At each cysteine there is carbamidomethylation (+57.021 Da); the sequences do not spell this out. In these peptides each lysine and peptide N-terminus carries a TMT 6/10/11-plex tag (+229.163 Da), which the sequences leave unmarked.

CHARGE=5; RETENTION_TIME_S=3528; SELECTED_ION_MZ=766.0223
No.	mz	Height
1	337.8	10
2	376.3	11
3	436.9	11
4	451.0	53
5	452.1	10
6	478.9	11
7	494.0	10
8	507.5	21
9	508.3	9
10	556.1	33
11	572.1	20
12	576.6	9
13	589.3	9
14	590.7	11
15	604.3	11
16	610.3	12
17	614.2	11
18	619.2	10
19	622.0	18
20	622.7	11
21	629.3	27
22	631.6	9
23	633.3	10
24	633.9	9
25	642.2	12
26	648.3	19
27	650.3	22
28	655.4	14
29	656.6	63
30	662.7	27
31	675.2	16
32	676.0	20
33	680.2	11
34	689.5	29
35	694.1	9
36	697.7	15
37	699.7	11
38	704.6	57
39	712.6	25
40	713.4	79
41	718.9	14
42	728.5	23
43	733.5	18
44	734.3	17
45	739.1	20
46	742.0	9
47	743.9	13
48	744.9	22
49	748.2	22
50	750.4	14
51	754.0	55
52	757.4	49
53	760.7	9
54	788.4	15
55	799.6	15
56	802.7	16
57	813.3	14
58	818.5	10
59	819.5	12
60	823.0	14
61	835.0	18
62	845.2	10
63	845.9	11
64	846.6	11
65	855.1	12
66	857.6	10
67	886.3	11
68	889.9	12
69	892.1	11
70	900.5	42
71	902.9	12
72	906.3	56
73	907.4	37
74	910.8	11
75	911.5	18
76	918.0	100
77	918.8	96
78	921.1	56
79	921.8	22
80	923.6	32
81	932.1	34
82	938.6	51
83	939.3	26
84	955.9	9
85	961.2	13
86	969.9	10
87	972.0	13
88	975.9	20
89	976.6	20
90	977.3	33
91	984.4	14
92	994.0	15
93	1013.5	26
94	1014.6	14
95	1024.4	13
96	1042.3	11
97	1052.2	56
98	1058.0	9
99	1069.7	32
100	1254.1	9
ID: SKPELPPGLSPEATTPVTPSRPEGGETGLSK with a sodium ion in place of a proton (+21.982 Da); the site is not settled
Certainty: 90%
Other contenders: none in contention
Taxon: Mus musculus; Neutral mass: 3825.075 Da
Ion assignments:
376.3,y1
633.3,y4
977.3,y8
921.1,y16(2+)
906.3,y25(3+)
938.6,y26(3+)
337.8,b2(2+)
900.5,b4
451.0,b4(2+)
1013.5,b5
556.1,b6(2+)
604.3,b7(2+)
689.5,b9(2+)
1014.6,b5 isotope

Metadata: The study covers Homo sapiens and Mus musculus. Sorted reticulocytes lysed in urea, reduced/alkylated, chloroform-methanol precipitated, Trypsin/LysC digested, TMT labeled, pooled, basic pH reversed-phase fractionated (12 fractions), nanoLC on Accucore C18, Orbitrap Lumos/Ascend with FAIMS in SPS-MS3 mode. Conditions of this sample: material: sorted blood reticulocytes; method: TMT multiplexed, SPS-MS3 with FAIMS; fraction: BPRP fraction 07. Digestion was done with trypsin. The method of fragmentation was CID. Fragment m/z values are accurate only to about 0.5.